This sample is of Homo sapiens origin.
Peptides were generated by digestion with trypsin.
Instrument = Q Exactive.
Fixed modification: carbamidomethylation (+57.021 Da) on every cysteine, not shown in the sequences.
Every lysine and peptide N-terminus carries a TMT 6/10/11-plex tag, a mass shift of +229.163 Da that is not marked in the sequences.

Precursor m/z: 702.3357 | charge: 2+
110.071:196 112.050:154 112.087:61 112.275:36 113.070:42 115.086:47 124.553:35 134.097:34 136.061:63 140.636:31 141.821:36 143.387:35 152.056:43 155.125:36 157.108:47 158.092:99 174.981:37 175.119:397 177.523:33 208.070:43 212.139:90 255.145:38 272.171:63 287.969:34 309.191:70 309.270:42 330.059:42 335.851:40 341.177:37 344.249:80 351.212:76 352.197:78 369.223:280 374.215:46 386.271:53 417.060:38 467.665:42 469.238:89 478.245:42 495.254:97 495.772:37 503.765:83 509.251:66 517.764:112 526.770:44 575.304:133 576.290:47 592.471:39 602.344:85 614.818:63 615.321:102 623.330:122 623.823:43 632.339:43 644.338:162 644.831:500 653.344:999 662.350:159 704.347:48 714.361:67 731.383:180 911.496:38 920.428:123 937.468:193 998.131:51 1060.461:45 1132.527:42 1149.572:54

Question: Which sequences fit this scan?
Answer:
- RSEEHS[Phospho]PPR - 99%

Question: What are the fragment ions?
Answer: 110.071 = imm H; 112.087 = imm R-NH3; 157.108 = y1-H2O; 158.092 = y1-NH3; 175.119 = y1; 255.145 = y2-NH3; 272.171 = y2; 351.212 = y3-H2O; 352.197 = y3-NH3; 369.223 = y3; 386.271 = b1; 469.238 = b6-H3PO4^2; 517.764 = b7-H3PO4^2; 575.304 = y5-H3PO4; 602.344 = b3; 653.344 = p-H3PO4^2; 704.347 = y6-H3PO4; 714.361 = b4-NH3; 731.383 = b4; 920.428 = y8-H3PO4; 937.468 = b6-H3PO4

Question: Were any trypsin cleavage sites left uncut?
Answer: 1: after R1.

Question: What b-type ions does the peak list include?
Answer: b1, b3 and b4.